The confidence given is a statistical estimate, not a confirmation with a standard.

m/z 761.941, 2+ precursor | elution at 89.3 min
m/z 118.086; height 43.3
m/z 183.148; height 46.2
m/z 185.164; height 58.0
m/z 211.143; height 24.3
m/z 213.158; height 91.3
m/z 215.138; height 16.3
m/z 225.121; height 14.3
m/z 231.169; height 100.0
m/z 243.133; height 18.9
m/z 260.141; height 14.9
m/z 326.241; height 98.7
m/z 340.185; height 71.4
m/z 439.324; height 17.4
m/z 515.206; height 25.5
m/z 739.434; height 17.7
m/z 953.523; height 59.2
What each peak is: {"y1": 118.09, "y2": 231.17, "b2": 213.16, "b3": 326.24, "b4": 439.32, "b7": 739.43, "b9": 953.52, "a2": 185.16, "int PI-CO": 183.15, "int PI": 211.14, "int IE-CO": 215.14, "int IE-H2O": 225.12, "int IE": 243.13, "int PIE": 340.19}
Putative peptide: LVLIANDVDPIELV, probability 99%
Monoisotopic mass: 1521.8654 Da
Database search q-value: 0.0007
Termini: one end was not made by the enzyme
Order taken from the database: L1-V2, A5-D7, V8-D9, P10-E12

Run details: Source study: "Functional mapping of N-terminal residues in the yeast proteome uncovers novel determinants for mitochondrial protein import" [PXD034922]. The sample was sourced from Saccharomyces cerevisiae. Conditions of this sample: strain: BY4741; material: cells; genotype: ARD1-protein A tagged; treatment: bait Ard1p (NatA); extract: IgG affinity purification of translating ribosomes (sel-TRAP). The protein sample was treated with trypsin for digestion. Instrument: Q Exactive (fragmentation by HCD).